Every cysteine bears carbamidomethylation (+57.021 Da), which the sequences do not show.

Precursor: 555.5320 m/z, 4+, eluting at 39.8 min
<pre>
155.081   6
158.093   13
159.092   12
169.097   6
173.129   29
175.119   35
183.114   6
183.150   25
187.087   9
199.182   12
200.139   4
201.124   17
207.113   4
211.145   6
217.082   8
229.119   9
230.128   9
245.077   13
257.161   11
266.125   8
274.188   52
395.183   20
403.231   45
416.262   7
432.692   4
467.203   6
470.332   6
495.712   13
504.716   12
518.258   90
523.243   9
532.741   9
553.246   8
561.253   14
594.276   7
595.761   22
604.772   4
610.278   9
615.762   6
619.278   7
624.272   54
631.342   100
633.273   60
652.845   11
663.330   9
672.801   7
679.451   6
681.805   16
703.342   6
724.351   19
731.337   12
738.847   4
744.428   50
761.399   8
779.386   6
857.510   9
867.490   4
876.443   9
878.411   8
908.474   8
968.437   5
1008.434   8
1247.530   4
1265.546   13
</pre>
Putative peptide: AWHQAHFGEGSGPILLDEVR, secure
Modified residues: none
Molecular formula: C100H147N29O29
Mass error: +3.1 ppm
Share of listed intensity explained: 76%
Bond coverage: 16 of 19
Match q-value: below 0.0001
Taxon: Mus musculus
Observed mass: 2218.099 Da
Peak annotations:
<pre>
155.081   6 internal-GP
158.093   13 y(1)-NH3+
159.092   12 imm. W
169.097   6 n/a
173.129   29 n/a
175.119   35 y(1)+
183.114   6 n/a
183.150   25 internal-PI-CO
187.087   9 n/a
199.182   12 n/a
200.139   4 n/a
201.124   17 internal-LD-CO
207.113   4 n/a
211.145   6 internal-PI
217.082   8 internal-DE-CO
229.119   9 internal-LD
230.128   9 a(2)+
245.077   13 internal-DE
257.161   11 y(2)-NH3+
266.125   8 internal-HQ
274.188   52 y(2)+
395.183   20 b(3)+
403.231   45 y(3)+
416.262   7 n/a
432.692   4 n/a
467.203   6 n/a
470.332   6 n/a
495.712   13 n/a
504.716   12 n/a
518.258   90 y(4)+
523.243   9 b(4)+
532.741   9 b(9)++
553.246   8 n/a
561.253   14 b(10)++
594.276   7 b(5)+
595.761   22 b(11)-H2O++
604.772   4 b(11)++
610.278   9 n/a
615.762   6 n/a
619.278   7 n/a
624.272   54 b(12)-H2O++
631.342   100 y(5)+
633.273   60 b(12)++
652.845   11 n/a
663.330   9 n/a
672.801   7 b(13)-H2O++
679.451   6 n/a
681.805   16 b(13)++
703.342   6 a(6)+
724.351   19 n/a
731.337   12 b(6)+
738.847   4 n/a
744.428   50 y(6)+
761.399   8 n/a
779.386   6 n/a
857.510   9 y(7)+
867.490   4 n/a
876.443   9 n/a
878.411   8 b(7)+
908.474   8 n/a
968.437   5 n/a
1008.434   8 n/a
1247.530   4 b(12)-H2O+
1265.546   13 b(12)+
</pre>

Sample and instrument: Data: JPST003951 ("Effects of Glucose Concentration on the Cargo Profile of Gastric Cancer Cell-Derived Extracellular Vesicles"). The sample is from Mus musculus. Experimental condition: strain: GAN-KP gastric cancer cells; material: extracellular vesicles from conditioned medium. Proteolytic enzyme: trypsin. The spectra were recorded on Q Exactive.